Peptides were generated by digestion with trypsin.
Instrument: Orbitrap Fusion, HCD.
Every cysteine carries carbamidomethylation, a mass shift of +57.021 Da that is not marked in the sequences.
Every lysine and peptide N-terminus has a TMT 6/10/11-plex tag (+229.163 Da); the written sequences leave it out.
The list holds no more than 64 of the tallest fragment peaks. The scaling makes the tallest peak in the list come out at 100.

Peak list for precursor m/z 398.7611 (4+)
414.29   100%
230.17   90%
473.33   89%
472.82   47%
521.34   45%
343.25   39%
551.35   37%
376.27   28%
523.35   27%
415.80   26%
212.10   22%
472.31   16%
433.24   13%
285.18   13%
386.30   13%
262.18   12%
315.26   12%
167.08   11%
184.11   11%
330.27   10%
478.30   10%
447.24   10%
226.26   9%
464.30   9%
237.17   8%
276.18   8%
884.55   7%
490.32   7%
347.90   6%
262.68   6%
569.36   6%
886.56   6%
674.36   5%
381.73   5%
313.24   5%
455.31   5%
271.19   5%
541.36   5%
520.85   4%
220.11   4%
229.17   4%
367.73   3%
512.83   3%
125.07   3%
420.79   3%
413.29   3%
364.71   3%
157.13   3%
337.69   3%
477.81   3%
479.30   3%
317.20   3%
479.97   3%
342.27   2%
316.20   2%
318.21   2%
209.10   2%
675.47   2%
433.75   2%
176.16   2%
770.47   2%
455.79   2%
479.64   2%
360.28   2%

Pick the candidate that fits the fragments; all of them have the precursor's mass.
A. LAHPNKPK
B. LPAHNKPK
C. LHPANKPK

Option A: LAHPNKPK. The matched b and y ions number 12 for A, 7 for B and 7 for C.

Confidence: 99%
Annotated peaks: 376.27 -> y1; 473.33 -> y2; 237.17 -> y2 2+; 415.80 -> y3 2+; 472.82 -> y4 2+; 521.34 -> y5 2+; 347.90 -> y5 3+; 343.25 -> b1; 414.29 -> b2; 551.35 -> b3; 276.18 -> b3 2+; 381.73 -> b5 2+; 455.31 -> y2-H2O; 464.30 -> y4-NH3 2+; 512.83 -> y5-NH3 2+; 315.26 -> a1; 523.35 -> a3; 184.11 -> PN-CO internal; 209.10 -> AH internal; 212.10 -> PN internal; 569.36 -> PNK internal; 230.17 -> whole tag